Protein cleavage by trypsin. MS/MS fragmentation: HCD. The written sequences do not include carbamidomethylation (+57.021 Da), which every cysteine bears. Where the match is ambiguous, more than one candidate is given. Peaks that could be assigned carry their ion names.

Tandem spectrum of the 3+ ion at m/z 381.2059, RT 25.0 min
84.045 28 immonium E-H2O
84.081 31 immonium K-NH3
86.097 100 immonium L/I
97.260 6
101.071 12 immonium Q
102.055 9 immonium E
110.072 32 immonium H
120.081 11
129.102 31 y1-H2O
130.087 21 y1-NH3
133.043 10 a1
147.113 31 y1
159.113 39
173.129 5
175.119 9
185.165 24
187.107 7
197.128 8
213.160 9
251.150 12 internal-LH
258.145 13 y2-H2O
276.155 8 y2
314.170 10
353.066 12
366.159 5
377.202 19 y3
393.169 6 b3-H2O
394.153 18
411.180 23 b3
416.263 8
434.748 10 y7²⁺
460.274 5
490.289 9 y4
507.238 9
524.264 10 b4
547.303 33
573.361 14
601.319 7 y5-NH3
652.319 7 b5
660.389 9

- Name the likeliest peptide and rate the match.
  CLHLQLTEK
Est. probability: 99%

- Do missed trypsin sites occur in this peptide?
  No.

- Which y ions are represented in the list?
  y1, y2, y3, y4 and y7.